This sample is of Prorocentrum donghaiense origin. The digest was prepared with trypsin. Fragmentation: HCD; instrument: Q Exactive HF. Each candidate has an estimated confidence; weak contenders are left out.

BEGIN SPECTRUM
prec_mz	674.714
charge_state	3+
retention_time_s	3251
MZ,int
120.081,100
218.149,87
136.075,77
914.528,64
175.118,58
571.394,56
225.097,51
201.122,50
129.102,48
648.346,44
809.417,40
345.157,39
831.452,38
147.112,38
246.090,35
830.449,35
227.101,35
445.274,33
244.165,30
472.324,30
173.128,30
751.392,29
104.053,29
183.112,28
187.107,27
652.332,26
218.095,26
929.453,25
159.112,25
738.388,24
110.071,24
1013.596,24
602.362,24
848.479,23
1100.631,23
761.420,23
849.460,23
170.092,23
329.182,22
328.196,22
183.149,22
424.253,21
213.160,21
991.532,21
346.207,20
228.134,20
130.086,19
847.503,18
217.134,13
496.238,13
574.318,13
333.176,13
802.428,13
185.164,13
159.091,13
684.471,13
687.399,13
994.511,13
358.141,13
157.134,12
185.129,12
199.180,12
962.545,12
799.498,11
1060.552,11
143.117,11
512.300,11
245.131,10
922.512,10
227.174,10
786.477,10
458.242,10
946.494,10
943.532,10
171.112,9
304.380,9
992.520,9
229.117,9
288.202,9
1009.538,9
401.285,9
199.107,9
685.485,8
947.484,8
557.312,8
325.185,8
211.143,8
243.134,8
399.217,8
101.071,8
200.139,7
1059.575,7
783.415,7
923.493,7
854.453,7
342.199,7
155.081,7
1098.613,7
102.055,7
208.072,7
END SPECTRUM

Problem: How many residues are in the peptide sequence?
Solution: A total of 19 residues.

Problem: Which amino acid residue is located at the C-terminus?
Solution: That is arginine (R).

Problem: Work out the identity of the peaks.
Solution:
y8 914.528
y1 175.118
y5 571.394
b3-H2O 225.097
b8 809.417
y4 472.324
b7 738.388
y9 1013.596
y10 1100.631
b10-H2O 991.532
b16-H2O(2+) 802.428
y6 684.471
y7 799.498
b5 512.300
b9 922.512
b10-NH3 992.520
y2 288.202
b10 1009.538
y3 401.285
a2 101.071
E immonium 102.055

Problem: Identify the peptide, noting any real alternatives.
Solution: GANRLPEAISVDDIVALIR
Conf.: 0.99

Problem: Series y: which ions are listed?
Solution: y1, y2, y3, y4, y5, y6, y7, y8, y9 and y10.

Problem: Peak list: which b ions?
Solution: b5, b7, b8, b9 and b10.

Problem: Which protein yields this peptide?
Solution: Bifunctional lysine-specific demethylase and histidyl-hydroxylase (PCOR1329_LOCUS39880, A0ABN9TK37, Prorocentrum cordatum), residues 56 to 74.